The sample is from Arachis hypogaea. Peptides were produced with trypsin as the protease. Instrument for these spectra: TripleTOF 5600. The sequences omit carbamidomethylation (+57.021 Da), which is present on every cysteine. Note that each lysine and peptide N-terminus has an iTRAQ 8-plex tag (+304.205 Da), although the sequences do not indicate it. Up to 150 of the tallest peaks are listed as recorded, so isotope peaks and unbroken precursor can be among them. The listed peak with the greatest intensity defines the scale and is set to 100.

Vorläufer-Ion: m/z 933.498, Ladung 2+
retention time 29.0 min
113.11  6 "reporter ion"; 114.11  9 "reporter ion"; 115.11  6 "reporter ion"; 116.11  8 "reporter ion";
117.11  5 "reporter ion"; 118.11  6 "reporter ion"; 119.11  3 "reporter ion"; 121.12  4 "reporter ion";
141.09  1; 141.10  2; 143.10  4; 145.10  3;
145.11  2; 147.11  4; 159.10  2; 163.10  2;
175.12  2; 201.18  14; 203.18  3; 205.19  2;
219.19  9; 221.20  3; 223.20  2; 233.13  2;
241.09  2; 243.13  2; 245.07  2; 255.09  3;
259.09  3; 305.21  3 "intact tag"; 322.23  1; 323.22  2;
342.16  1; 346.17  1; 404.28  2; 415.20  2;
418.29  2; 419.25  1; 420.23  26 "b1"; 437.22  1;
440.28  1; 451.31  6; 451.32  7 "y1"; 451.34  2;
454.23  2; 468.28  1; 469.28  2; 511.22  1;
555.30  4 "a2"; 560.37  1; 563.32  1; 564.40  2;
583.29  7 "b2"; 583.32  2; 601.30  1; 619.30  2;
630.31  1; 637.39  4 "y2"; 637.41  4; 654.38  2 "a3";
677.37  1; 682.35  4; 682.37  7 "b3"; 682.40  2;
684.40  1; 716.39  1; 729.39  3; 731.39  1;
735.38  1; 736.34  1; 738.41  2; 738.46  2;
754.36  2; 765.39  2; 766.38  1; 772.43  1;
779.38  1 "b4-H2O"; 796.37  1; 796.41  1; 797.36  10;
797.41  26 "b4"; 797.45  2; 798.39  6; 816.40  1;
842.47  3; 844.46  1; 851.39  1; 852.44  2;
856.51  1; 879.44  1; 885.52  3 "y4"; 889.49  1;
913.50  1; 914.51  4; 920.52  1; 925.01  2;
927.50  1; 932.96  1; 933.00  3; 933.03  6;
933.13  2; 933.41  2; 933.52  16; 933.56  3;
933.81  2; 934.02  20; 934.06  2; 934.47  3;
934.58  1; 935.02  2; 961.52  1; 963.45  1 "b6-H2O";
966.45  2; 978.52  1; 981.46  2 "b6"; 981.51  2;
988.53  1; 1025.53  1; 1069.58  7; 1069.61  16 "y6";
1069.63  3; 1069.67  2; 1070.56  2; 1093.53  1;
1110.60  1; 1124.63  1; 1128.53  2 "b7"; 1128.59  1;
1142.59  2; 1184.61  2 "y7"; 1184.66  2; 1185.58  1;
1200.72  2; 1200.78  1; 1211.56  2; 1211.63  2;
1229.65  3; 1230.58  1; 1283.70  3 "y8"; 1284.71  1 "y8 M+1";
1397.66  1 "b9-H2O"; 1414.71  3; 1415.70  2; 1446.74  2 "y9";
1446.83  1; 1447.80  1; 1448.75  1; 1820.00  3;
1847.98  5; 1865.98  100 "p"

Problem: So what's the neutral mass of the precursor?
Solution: Taking the proton mass 1.00728 off the m/z and then multiplying by 2 gives 1864.981 Da.

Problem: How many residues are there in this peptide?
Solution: Residue count: 10.

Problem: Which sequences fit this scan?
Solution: DYVDPSFTWK
How sure: 99%

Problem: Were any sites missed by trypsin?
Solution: None were missed.

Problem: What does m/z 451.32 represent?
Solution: m/z 451.32 is identified as y1, representing the last residue (K), charge 1+.

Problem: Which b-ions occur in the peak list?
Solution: b1, b2, b3, b4, b6 and b7.